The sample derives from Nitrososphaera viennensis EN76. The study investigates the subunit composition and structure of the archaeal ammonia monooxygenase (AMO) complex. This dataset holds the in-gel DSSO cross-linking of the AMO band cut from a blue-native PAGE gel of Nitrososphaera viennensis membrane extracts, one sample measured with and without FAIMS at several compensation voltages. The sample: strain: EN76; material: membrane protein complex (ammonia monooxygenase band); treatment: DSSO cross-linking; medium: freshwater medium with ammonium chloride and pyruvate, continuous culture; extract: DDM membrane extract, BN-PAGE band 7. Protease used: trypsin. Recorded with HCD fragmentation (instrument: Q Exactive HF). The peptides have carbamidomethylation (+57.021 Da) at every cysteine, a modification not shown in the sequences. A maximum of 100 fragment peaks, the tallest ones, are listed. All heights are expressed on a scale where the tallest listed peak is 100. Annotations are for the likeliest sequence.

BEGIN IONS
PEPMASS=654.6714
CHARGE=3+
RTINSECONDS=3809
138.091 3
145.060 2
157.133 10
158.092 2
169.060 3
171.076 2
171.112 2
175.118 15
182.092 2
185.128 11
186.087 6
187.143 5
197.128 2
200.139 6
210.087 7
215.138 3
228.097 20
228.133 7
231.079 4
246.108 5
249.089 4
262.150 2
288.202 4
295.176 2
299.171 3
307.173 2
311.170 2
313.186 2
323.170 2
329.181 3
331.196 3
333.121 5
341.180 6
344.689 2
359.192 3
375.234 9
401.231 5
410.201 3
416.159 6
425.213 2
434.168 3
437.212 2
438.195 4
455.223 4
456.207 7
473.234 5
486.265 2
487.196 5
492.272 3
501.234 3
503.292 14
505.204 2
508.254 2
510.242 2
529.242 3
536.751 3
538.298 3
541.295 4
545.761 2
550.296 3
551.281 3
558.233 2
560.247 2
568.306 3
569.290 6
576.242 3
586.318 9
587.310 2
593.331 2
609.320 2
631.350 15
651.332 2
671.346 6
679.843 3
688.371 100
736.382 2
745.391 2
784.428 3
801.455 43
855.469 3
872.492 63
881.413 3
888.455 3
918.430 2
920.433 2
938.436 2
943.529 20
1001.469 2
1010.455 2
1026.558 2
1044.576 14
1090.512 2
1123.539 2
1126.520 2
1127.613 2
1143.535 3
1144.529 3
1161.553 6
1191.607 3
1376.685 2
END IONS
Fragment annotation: b2 (145.060), int(AL-CO) (157.133), y1-NH3 (158.092), int(IG) (171.112), y1 (175.118), int(AL) (185.128), int(GQ) (186.087), int(TL-CO) (187.143), int(TL-H2O) (197.128), int(LN-CO) (200.139), int(TL) (215.138), b3-H2O (228.097), int(LN) (228.133), int(M[Oxidation]T-H2O) (231.079), b3 (246.108), int(M[Oxidation]T) (249.089), y2 (288.202), int(IGQ) (299.171), y5-H2O^2 (307.173), int(TLN-H2O) (311.170), int(AALG) (313.186), int(TLN) (329.181), a4 (331.196), int(GQM[Oxidation]) (333.121), b4-H2O (341.180), y6^2 (344.689), b4 (359.192), y3 (375.234), y7^2 (401.231), int(GQM[Oxidation]T) (434.168), b5-H2O (455.223), b5-NH3 (456.207), b5 (473.234), y4-NH3 (486.265), y4 (503.292), b6-H2O (568.306), b6-NH3 (569.290), b6 (586.318), y5 (631.350), y12-H2O^2 (651.332), y6-NH3 (671.346), y13-H2O^2 (679.843), y6 (688.371), y14-H2O^2 (736.382), y14^2 (745.391), y7-NH3 (784.428), y7 (801.455), y8-NH3 (855.469), y8 (872.492), b9 (918.430), y9 (943.529), b10-H2O (1001.469), y10-H2O (1026.558), y10 (1044.576), b11 (1090.512), y11-CH4SO (1127.613), b12-H2O (1143.535), b12-NH3 (1144.529), b12 (1161.553), y11 (1191.607), y13 (1376.685)
Suggested sequence: GSTLNIGQM[Oxidation]TAALGQQSIR
Match confidence: 0.99
Modified residues: oxidation on M9
Elemental formula: C80H140N26O29S
Calculated mass: 1961.0000 Da
Matched intensity: 83%
Bond coverage: 16 of 18
Taxon: Nitrososphaera viennensis
Precursor neutral mass: 1960.992 Da